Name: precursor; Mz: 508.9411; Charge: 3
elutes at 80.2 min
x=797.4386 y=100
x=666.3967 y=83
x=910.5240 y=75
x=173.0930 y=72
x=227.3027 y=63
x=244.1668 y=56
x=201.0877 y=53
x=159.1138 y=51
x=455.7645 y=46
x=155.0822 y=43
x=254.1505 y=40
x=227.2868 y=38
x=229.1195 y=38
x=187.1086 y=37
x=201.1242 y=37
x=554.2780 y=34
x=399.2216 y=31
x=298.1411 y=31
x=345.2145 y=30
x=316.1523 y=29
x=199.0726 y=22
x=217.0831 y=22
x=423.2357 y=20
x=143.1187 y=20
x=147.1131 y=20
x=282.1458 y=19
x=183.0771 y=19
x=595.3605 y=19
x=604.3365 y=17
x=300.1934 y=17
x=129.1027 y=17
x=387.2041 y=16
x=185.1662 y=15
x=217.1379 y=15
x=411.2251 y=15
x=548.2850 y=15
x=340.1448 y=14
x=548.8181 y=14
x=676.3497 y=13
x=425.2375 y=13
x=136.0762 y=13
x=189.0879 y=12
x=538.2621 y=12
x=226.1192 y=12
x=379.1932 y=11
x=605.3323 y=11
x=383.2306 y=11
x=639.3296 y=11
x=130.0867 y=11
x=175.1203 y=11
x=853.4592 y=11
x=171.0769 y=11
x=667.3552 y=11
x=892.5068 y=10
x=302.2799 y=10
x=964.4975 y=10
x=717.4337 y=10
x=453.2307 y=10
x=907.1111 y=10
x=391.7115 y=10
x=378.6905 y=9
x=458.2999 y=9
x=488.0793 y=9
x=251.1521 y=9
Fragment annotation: y(1) +K (147.1131); y(2) +P (244.1668); y(3) +T (345.2145); y(4) +L (458.2999); y(5) +H (595.3605); y(6) +A (666.3967); y(7) +M (797.4386); y(7)++ (399.2216); y(8) +I (910.5240); y(8)++ (455.7645); y(10)++ +SV (548.8181); b(2) +EA (201.0877); y(1)-H2O (129.1027); y(1)-NH3 (130.0867); y(8)-H2O (892.5068); y(11)-H2O++ (604.3365); b(2)-H2O (183.0771); b(3)-H2O (282.1458); a(2) (173.0930); int(SV-CO) (159.1138); int(SV) (187.1086); int(ES-CO) (189.0879); int(ES-H2O) (199.0726); int(VE-CO) (201.1242); int(ES) (217.0831); int(VE) (229.1195); int(HL) (251.1521); int(VES-H2O) (298.1411); int(SVI) (300.1934); int(VES) (316.1523); int(MAH) (340.1448); int(AHLT) (423.2357); int(IMAH) (453.2307)
Match: EAVESVIMAHLTPK
ID confidence: near certain
PTMs: none
Formula: C67H113N17O21S
Precursor error: -0.2 ppm
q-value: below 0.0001
Order taken from the database: E1-A2, V3-E4, S5-V6

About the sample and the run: The specimen is from Arabidopsis thaliana. The protease used was trypsin. Acquisition: HCD on Orbitrap Exploris 480.